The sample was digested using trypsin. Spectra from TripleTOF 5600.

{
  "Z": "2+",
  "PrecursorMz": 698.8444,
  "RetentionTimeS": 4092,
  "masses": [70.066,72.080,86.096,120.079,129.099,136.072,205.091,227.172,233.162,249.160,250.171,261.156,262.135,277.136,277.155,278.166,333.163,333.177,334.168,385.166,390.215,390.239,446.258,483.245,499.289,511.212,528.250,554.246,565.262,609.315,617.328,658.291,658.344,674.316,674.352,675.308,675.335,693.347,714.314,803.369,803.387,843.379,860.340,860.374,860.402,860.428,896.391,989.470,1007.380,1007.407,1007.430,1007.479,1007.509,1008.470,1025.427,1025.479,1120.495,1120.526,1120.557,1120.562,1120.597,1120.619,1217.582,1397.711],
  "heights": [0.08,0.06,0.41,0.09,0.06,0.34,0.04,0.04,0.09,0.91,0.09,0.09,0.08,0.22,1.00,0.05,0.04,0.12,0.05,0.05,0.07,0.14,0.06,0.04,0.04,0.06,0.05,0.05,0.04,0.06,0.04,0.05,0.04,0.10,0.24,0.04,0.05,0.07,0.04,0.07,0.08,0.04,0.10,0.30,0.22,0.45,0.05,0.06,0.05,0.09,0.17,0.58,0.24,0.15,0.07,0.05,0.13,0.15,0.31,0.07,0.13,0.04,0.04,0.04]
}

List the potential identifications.
YLIFGEGGNIADK (almost certain)

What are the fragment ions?
262.14: y2 +DK
333.18: y3 +A
446.26: y4 +I
617.33: y6 +GN
674.35: y7 +G
803.39: y8 +E
860.40: y9 +G
1007.48: y10 +F
1120.56: y11 +I
277.16: b2 +YL
390.24: b3 +I
129.10: y1-18
843.38: y9-17
989.47: y10-18
136.07: a1
249.16: a2
227.17: LI internal
233.16: IF-28 internal
261.16: IF internal
86.10: L/I immonium
120.08: F immonium
1008.47: y10 isotope

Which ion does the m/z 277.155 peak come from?
It is b2 at m/z 277.155: the first 2 residues (YL), charge 1+.

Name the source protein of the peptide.
L-fucose transporter (Lreu_0406, A5VIK1, Limosilactobacillus reuteri), residues 176 to 188.

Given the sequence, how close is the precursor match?
The mass error is -20.9 ppm, as the calculated m/z is 698.8590.

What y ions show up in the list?
y2, y3, y4, y6, y7, y8, y9, y10 and y11.